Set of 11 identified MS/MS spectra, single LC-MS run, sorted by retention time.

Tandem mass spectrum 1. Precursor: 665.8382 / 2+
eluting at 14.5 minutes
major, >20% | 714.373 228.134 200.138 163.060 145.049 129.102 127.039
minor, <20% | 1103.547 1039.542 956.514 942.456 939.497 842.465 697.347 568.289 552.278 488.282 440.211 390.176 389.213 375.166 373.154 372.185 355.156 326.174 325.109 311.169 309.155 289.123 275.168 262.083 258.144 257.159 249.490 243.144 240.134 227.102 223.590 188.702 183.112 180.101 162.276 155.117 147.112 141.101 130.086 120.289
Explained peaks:
y_1 +K	147.112
y_2 +Q	275.168
y_3 +N	389.213
y_4 +V	488.282
y_7 +KPE	842.465
y_8 +N	956.514
y_9 +M(+15.99)	1103.547
y_9^2	552.278
b_2 +NI	228.134
b_3 +M(+15.99)	375.166
b_5^2 +NK	309.155
b_8 +PEV	942.456
y_1-H2O	129.102
y_1-NH3	130.086
y_2-H2O	257.159
y_2-NH3	258.144
y_3-NH3	372.185
y_8-NH3	939.497
b_3-CH4SO	311.169
a_2	200.138
internal-PE	227.102
internal-NK	243.144
internal-M(+15.99)N	262.083
internal-PEVN	440.211
Proposed peptide: NIM(+15.99)NKPEVNQK
Estimated confidence: 99%
Elemental formula: C55H95N17O19S
Theoretical neutral mass: 1329.6711 Da
Matched intensity: 46%
Bonds covered: 8 of 10
Protein match: Kinesin-like protein KIF11 (Kif11, Q6P9P6)
Location: 357-367
Order not fixed by the main ion series: N1-I2, P6-E7

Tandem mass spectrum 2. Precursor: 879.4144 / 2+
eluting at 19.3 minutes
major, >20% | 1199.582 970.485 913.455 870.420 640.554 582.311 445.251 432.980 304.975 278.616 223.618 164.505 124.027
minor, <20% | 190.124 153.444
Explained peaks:
y_4	445.251
y_5 +H	582.311
y_8 +PAY	913.455
y_9 +G	970.485
y_11 +TQ	1199.582
p-H2O^2	870.420
Proposed peptide: QNTGSATQGPAYHGVNR
Estimated confidence: 90%
Elemental formula: C72H112N26O26
Theoretical neutral mass: 1756.8241 Da
Matched intensity: 58%
Bonds covered: 5 of 16
Protein match: AT-rich interactive domain-containing protein 1A (Arid1a, A2BH40)
Location: 1513-1529
Order not fixed by the main ion series: Q1-A6, T7-Q8, P10-Y12, G14-R17

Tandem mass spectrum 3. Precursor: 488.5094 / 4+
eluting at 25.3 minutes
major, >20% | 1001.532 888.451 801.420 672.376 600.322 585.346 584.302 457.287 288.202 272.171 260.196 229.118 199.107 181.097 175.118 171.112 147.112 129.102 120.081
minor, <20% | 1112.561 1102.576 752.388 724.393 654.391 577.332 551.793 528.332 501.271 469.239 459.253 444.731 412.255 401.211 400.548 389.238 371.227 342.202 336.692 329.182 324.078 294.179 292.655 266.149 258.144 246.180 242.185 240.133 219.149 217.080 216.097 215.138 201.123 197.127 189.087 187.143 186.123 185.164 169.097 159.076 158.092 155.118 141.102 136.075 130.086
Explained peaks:
y_1 +R	175.118
y_2 +P	272.171
y_4 +GK	457.287
y_6 +GA	585.346
y_7 +S	672.376
y_7^2	336.692
y_8 +E	801.420
y_8^2	401.211
y_9 +S	888.451
y_9^2	444.731
y_10 +L	1001.532
y_10^2	501.271
y_11 +T	1102.576
y_11^2	551.793
y_12^2 +P	600.322
y_12^3	400.548
b_2 +KE	258.144
b_6	584.302
b_6^2	292.655
b_8 +PA	752.388
y_1-NH3	158.092
b_2-H2O	240.133
b_5-H2O	469.239
a_8	724.393
internal-AP-CO	141.102
internal-SA	159.076
internal-AP	169.097
internal-PT-CO	171.112
internal-PT-H2O	181.097
internal-GK	186.123
internal-TL-CO	187.143
internal-ES-CO	189.087
internal-TL-H2O	197.127
internal-PT	199.107
internal-LS	201.123
internal-TL	215.138
internal-SGA	216.097
internal-ES	217.080
internal-APP	266.149
internal-PPAPTL	577.332
Proposed peptide: KESAAPPAPTLSESGAGKPR
Estimated confidence: 99%
Elemental formula: C83H139N25O29
Theoretical neutral mass: 1950.0171 Da
Matched intensity: 57%
Bonds covered: 12 of 19
Order not fixed by the main ion series: K1-E2, S3-P6, P7-A8, G15-A16, G17-K18

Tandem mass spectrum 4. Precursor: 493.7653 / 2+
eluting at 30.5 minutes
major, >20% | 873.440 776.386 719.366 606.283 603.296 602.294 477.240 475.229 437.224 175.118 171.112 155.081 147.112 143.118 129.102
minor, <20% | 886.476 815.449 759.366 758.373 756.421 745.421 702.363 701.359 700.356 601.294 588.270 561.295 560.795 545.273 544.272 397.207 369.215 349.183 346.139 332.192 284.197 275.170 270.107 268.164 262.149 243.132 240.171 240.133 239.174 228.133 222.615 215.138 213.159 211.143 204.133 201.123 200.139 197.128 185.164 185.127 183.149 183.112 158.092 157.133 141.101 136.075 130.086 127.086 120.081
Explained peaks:
y_1 +R	175.118
y_2 +S	262.149
y_3 +S	349.183
y_4 +Q	477.240
y_5 +E	606.283
y_6 +L	719.366
y_7 +G	776.386
y_8 +P	873.440
y_8^2	437.224
b_2 +IP	211.143
b_3 +G	268.164
y_1-NH3	158.092
y_5-H2O	588.270
y_6-H2O	701.359
y_7-H2O	758.373
y_7-NH3	759.366
a_2	183.149
a_3	240.171
internal-PG-CO	127.086
internal-GL-CO	143.118
internal-PG	155.081
internal-GL	171.112
internal-LE-CO	215.138
internal-LE	243.132
internal-PGLE	397.207
Proposed peptide: IPGLEQSSR
Estimated confidence: 99%
Elemental formula: C41H71N13O15
Theoretical neutral mass: 985.5193 Da
Matched intensity: 57%
Bonds covered: 8 of 8
Protein match: Nibrin (Nbn, Q9R207)
Location: 387-395
Order not fixed by the main ion series: none

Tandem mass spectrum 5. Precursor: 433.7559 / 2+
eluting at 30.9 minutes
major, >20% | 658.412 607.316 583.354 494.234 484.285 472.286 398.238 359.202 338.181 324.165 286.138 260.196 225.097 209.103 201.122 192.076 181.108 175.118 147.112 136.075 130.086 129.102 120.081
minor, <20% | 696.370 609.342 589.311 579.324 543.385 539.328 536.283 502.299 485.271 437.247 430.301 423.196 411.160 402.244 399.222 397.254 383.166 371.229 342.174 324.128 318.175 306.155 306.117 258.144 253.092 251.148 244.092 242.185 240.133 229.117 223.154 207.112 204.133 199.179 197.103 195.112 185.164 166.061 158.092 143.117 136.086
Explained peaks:
y_1 +K	147.112
y_2 +L	260.196
y_4 +GL	430.301
y_5 +I	543.385
y_6 +D	658.412
y_7^2 +H	398.238
b_2 +AH	209.103
b_3 +D	324.128
b_5 +IG	494.234
b_6 +L	607.316
y_1-H2O	129.102
y_1-NH3	130.086
y_2-H2O	242.185
b_3-H2O	306.117
b_6-H2O	589.311
a_2	181.108
a_6	579.324
internal-DIG	286.138
internal-DIGL	399.222
internal-HDIG	423.196
Proposed peptide: AHDIGLLK
Estimated confidence: 90%
Alternatives: AHDGIILK (5%)
Different peptides fit this precursor.
Elemental formula: C39H67N11O11
Theoretical neutral mass: 865.5022 Da
Matched intensity: 42%
Bonds covered: 7 of 7
Protein match: Probable threonine protease PRSS50 (Prss50, Q8BLH5)
Location: 258-265
Order not fixed by the main ion series: none

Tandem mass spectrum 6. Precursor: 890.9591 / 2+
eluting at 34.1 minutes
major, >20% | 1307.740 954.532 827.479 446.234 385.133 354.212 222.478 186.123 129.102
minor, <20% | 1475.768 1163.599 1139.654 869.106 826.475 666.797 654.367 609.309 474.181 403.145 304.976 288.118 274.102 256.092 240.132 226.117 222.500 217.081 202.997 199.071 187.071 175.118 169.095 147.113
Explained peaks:
y_1 +R	175.118
y_4 +PSS	446.234
y_9	954.532
y_11 +GK	1139.654
y_13 +PA	1307.740
y_13^2	654.367
b_2 +DA	187.071
b_3 +S	274.102
b_4 +E	403.145
b_5 +A	474.181
b_3-H2O	256.092
b_4-H2O	385.133
internal-AP	169.095
internal-GK	186.123
internal-SE-H2O	199.071
internal-SE	217.081
internal-PAG	226.117
internal-APA	240.132
internal-ASE	288.118
internal-PAGK	354.212
Proposed peptide: DASEAPAGKPALQVPSSR
Estimated confidence: 90%
Elemental formula: C75H125N23O27
Theoretical neutral mass: 1779.9115 Da
Matched intensity: 72%
Bonds covered: 8 of 17
Protein match: WAS/WASL-interacting protein family member 2 (Wipf2, Q6PEV3)
Location: 102-119
Order not fixed by the main ion series: D1-A2, P6-A7, G8-K9, P10-V14, P15-S17

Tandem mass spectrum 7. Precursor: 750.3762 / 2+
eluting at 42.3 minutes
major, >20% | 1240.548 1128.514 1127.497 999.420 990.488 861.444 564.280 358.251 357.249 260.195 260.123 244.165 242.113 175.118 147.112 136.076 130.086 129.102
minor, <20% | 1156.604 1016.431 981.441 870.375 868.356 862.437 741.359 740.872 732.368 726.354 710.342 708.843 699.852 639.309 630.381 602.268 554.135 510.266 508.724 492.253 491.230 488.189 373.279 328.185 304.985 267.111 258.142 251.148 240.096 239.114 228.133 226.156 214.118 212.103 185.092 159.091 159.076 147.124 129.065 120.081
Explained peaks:
y_1 +K	147.112
y_2 +L	260.195
y_3 +L	373.279
y_5 +EQ	630.381
y_7 +AC(+57.02)	861.444
y_8 +E	990.488
y_9^2 +H	564.280
y_12^2 +GTL	699.852
b_2 +TG	159.076
b_3 +T	260.123
b_5 +LH	510.266
b_6 +E	639.309
b_7 +A	710.342
b_8 +C(+57.02)	870.375
b_9 +E	999.420
b_11 +QL	1240.548
y_1-H2O	129.102
y_1-NH3	130.086
b_3-H2O	242.113
b_5-H2O	492.253
internal-LH	251.148
Proposed peptide: TGTLHEAC(+57.02)EQLLK
Estimated confidence: 99%
Elemental formula: C63H106N18O22S
Theoretical neutral mass: 1498.7450 Da
Matched intensity: 50%
Bonds covered: 12 of 12
Protein match: Conserved oligomeric Golgi complex subunit 3 (Cog3, Q8CI04)
Location: 161-173
Order not fixed by the main ion series: none

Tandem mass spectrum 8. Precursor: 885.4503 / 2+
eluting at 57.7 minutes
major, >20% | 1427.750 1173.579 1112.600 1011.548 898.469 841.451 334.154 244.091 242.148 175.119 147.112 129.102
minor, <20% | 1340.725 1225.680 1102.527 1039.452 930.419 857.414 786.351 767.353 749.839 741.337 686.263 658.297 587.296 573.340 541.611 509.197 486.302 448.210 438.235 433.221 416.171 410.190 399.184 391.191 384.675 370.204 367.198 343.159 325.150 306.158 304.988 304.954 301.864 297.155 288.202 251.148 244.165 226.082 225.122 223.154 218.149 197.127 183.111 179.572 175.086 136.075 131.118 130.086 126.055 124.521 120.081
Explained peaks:
y_1 +R	175.119
y_4 +PIT	486.302
y_5 +S	573.340
y_8 +PGN	841.451
y_9 +G	898.469
y_10 +L	1011.548
y_11 +T	1112.600
y_12 +L	1225.680
y_13 +D	1340.725
y_14 +S	1427.750
b_2 +EN	244.091
b_3 +V	343.159
b_6 +SDL	658.297
b_2-H2O	226.082
b_3-H2O	325.150
b_7-H2O	741.337
Proposed peptide: ENVSDLTLGPGNSPITR
Estimated confidence: 99%
Elemental formula: C74H124N22O28
Theoretical neutral mass: 1768.8955 Da
Matched intensity: 44%
Bonds covered: 11 of 16
Protein match: AMMECR1-like protein (Ammecr1l, Q8JZZ6)
Location: 62-78
Order not fixed by the main ion series: E1-N2, P10-N12, P14-T16

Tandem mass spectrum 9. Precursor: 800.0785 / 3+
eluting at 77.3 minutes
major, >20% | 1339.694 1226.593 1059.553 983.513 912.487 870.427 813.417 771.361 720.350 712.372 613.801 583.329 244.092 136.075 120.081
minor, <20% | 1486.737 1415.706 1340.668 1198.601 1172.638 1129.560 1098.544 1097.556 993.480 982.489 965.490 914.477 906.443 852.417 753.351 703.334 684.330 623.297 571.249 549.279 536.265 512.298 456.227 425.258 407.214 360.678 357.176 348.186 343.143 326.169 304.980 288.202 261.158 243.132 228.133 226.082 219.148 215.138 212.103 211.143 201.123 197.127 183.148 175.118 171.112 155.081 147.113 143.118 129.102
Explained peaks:
y_1 +R	175.118
y_2 +L	288.202
y_3 +H	425.258
y_5 +AS	583.329
y_6 +E	712.372
y_7 +T	813.417
y_7^2	407.214
y_8 +V	912.487
y_9 +F	1059.553
y_10 +L	1172.638
b_2 +EI	243.132
b_6	771.361
b_7 +V	870.427
b_8 +I	983.513
b_9 +N	1097.556
b_9^2	549.279
b_10 +E	1226.593
b_10^2	613.801
b_12 +LF	1486.737
b_6-H2O	753.351
b_7-H2O	852.417
a_2	215.138
a_10	1198.601
internal-VT	201.123
internal-NE-H2O	226.082
internal-IN	228.133
internal-NE	244.092
internal-LF	261.158
internal-QEV	357.176
imm(F)	120.081
Proposed peptide: EIDRQEVINELFVTEASHLR
Estimated confidence: 99%
Elemental formula: C104H168N30O35
Theoretical neutral mass: 2397.2288 Da
Matched intensity: 65%
Bonds covered: 14 of 19
Protein match: Rho guanine nucleotide exchange factor 11 (Arhgef11, Q68FM7)
Location: 762-781
Order not fixed by the main ion series: E1-I2, D3-E6, A16-S17

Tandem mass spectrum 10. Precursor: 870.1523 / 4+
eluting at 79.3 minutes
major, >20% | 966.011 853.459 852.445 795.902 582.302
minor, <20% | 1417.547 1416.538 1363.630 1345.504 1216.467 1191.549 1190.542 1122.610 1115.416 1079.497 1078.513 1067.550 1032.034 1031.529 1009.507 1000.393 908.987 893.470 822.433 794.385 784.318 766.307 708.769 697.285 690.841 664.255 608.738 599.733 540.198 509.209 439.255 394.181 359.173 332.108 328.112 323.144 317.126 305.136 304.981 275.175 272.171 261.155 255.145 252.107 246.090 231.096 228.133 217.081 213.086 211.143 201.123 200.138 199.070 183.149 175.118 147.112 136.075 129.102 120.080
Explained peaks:
y_1 +R	175.118
y_2 +P	272.171
y_4 +FY	582.302
y_6 +PD	794.385
y_11^2	690.841
y_13^2 +PI	795.902
y_14^2 +I	852.445
y_15^2 +I	908.987
y_16^2 +N	966.011
y_17^2 +M	1031.529
b_2 +HN	252.107
b_3 +A	323.144
b_4 +A	394.181
b_5 +D	509.209
b_7 +TS	697.285
b_8 +S	784.318
b_10 +SE	1000.393
b_11 +D	1115.416
b_12 +T	1216.467
b_12^2	608.738
b_13 +E	1345.504
b_14 +A	1416.538
b_14^2	708.769
y_2-NH3	255.145
y_11-NH3	1363.630
b_3-H2O	305.136
b_8-H2O	766.307
b_12-H2O^2	599.733
b_13-H2O^2	664.255
internal-IP-CO	183.149
internal-DT-H2O	199.070
internal-NI-CO	200.138
internal-IP	211.143
internal-PD	213.086
internal-DT	217.081
internal-NI	228.133
internal-TE	231.096
internal-MN	246.090
internal-AMN	317.126
internal-SED	332.108
internal-MNI	359.173
imm(F)	120.080
imm(Y)	136.075
y_17^2 M+1	1032.034
b_14 M+1	1417.547
Proposed peptide: HNAADTSSSEDTEAMNIIPIPEGFRPDFYPR
Estimated confidence: 99%
Elemental formula: C151H225N41O52S
Theoretical neutral mass: 3476.5943 Da
Matched intensity: 80%
Bonds covered: 20 of 30
Protein match: E3 ubiquitin-protein ligase UBR2 (Ubr2, Q6WKZ8)
Location: 1264-1294
Order not fixed by the main ion series: H1-N2, T6-S7, S9-E10, P19-I20, P21-R25, P26-D27, F28-Y29

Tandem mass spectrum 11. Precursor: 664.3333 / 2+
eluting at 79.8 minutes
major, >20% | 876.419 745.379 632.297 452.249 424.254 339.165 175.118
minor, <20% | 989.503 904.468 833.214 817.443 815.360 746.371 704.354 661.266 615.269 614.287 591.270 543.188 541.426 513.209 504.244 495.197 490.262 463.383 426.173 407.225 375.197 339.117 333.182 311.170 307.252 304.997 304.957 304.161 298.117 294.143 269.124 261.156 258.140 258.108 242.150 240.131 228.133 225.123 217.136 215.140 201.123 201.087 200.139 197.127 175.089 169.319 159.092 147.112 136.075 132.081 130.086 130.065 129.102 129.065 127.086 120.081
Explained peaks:
y_1 +R	175.118
y_2 +E	304.161
y_3 +A	375.197
y_4 +E	504.244
y_5 +Q	632.297
y_6 +L	745.379
y_7 +M	876.419
y_8 +L	989.503
b_2 +(-17.03)-QL	225.123
b_3 +N	339.165
b_4 +L	452.249
y_5-H2O	614.287
y_5-NH3	615.269
a_2	197.127
a_3	311.170
a_4	424.254
internal-LN-CO	200.139
internal-EA	201.087
internal-LN	228.133
internal-LQ	242.150
internal-QE	258.108
Proposed peptide: (-17.03)-QLNLMLQEAER
Estimated confidence: 99%
Elemental formula: C56H94N16O19S
Theoretical neutral mass: 1326.6602 Da
Matched intensity: 67%
Bonds covered: 9 of 10
Order not fixed by the main ion series: Q1-L2

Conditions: Sample organism: Mus musculus. Experimental condition: material: male germ cells; fraction: fraction 2. Digestion: trypsin. The spectra come from Q Exactive HF, and fragmentation was by HCD.